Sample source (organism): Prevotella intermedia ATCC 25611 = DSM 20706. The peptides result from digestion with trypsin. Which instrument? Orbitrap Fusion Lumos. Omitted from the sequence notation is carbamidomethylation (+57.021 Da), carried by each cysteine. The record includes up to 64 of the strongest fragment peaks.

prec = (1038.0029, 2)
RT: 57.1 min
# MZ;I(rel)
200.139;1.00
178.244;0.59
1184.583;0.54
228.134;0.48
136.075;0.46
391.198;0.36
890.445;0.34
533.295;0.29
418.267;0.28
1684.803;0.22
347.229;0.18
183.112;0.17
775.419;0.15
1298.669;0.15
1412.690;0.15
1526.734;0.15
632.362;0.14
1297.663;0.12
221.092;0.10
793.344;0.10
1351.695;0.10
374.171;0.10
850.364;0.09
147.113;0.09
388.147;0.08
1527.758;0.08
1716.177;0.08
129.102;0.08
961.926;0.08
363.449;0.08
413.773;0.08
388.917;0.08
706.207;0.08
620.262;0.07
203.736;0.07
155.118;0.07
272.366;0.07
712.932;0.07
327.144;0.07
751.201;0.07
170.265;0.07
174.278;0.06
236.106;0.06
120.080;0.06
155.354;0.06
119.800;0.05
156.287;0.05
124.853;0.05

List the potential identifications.
1) NLYGTNDLFFDE[+14.0157]VDASIK [probable]

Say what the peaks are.
mz,ion
120.080,immonium F
129.102,y1-H2O+
136.075,immonium Y
147.113,y1+
200.139,a2+
221.092,YG internal
228.134,b2+
347.229,y3+
374.171,b3-NH3+
388.147,GTND internal
391.198,b3+
418.267,y4+
533.295,y5+
632.362,y6+
775.419,y7+
890.445,y8+
1184.583,y10+
1297.663,y11+
1298.669,y11+ isotope
1412.690,y12+
1526.734,y13+
1684.803,y15+

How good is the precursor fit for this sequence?
The expected m/z is 1038.0020, making the error +0.8 ppm.

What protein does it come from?
Uncharacterized protein (CTI18_06310, A0A2G8IBZ4), residues 81 to 98 (not unique: other genes encoding it, 8).